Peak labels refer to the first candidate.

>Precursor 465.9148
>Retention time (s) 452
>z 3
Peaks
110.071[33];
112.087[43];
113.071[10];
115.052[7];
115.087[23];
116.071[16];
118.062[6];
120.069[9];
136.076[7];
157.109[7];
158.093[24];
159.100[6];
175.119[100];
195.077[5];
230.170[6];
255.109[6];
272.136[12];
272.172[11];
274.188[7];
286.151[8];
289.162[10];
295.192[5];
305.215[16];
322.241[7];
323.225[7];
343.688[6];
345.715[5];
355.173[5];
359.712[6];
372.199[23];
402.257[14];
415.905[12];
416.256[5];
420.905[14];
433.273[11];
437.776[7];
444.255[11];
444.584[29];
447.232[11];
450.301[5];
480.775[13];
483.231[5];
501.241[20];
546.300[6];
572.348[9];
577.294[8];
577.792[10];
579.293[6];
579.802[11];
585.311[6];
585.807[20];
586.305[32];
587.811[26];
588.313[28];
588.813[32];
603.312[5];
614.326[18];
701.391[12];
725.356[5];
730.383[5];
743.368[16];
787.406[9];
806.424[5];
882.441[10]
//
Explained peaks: 112.087 [immonium R-NH3]; 157.109 [y(1)-H2O]; 158.093 [y(1)-NH3]; 175.119 [y(1)]; 272.136 [y(2)-NH3]; 289.162 [y(2)]; 295.192 [b(2)++]; 305.215 [tag ion]; 359.712 [b(3)++]; 372.199 [y(3)-CH4SO]; 416.256 [b(4)++]; 433.273 [b(1)]; 444.584 [parent-CH4SO+++]; 480.775 [b(5)++]; 501.241 [y(4)-CH4SO]; 572.348 [b(2)-NH3]; 614.326 [y(5)-CH4SO]; 701.391 [b(3)-NH3]; 743.368 [y(6)-CH4SO]
Best candidate: (tmtpro)-QREIEM(ox)NR (almost certain)
Mass error: -2.5 ppm | Backbone bonds with an ion: 7 of 7 | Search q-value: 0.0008 | Protein match: Unconventional myosin-VI (MYO6, Q9UM54) | Protein positions: 1168-1175 | Organism: Homo sapiens | Observed mass: 1394.723 Da

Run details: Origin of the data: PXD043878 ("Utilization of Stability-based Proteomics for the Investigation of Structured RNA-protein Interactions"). The specimen is from Homo sapiens. Recorded for this sample: strain: LNCaP; material: nuclear lysate. The enzyme used for digestion was trypsin. Fragmentation was carried out by HCD, with Orbitrap Exploris 480 as the instrument.